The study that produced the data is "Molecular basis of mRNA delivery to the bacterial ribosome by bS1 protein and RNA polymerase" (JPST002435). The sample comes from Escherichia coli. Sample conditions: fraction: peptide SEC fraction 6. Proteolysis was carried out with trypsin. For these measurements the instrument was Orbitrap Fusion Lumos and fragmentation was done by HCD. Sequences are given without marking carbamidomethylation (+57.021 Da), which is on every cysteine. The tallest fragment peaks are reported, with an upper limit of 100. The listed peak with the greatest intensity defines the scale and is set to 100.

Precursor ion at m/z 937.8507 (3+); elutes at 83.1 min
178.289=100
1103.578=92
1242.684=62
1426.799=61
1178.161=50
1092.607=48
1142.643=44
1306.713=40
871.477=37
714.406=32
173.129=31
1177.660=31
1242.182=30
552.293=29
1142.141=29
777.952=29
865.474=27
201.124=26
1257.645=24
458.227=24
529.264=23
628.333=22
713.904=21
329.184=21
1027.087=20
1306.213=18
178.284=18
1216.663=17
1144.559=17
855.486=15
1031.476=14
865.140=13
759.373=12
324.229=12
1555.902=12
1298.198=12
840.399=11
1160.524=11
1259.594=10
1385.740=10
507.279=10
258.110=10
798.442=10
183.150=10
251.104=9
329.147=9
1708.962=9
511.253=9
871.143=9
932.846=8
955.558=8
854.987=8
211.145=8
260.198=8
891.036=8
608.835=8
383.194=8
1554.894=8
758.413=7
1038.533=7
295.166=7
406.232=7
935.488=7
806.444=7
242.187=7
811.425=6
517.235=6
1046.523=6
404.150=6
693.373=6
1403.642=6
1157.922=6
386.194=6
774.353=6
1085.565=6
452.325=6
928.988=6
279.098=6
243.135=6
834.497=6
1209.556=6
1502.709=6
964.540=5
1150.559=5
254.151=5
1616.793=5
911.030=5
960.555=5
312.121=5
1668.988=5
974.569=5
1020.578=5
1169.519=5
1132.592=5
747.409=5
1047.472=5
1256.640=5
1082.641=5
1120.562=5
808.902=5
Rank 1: SLQEAVME(me)EIIKPILPAEWLTSATK
Assignment confidence: moderate, 80%
Next best: SLQEAVMEE(me)IIKPILPAEWLTSATK - very weak, 10%
The site of the modification is ambiguous.
Taxon: Escherichia coli
Fragment assignments (best match):
y4	406.232
y5	507.279
y7	806.444
y8	935.488
y10	1103.578
y10^2+	552.293
y11	1216.663
y11^2+	608.835
y13	1426.799
y13^2+	713.904
y14	1554.894
y14^2+	777.952
y15^2+	834.497
y16^2+	891.036
y17^2+	955.558
y18^2+	1027.087
y19^2+	1092.607
y20^2+	1142.141
y21^2+	1177.660
y22^2+	1242.182
y23^2+	1306.213
y23^3+	871.143
b2	201.124
b3	329.184
b4	458.227
b5	529.264
b6	628.333
b7	759.373
b9	1031.476
b10	1144.559
b11	1257.645
b12	1385.740
b12^2+	693.373
b14^2+	798.442
b15	1708.962
b15^2+	854.987
y10-H2O	1085.565
b5-H2O	511.253
a2	173.129
internal PI-CO	183.150
internal PI	211.145
internal IK	242.187
internal EI	243.135
internal QE	258.110
internal PIL	324.229
internal QEA	329.147
internal E(me)EI	386.194
internal ME(me)E	404.150
internal IIKP	452.325
internal ME(me)EI	517.235
y13^2+ M+1	714.406
b15^2+ M+1	855.486
y20^2+ M+1	1142.643
y21^2+ M+1	1178.161
y22^2+ M+1	1242.684
y23^2+ M+1	1306.713
y14 M+1	1555.902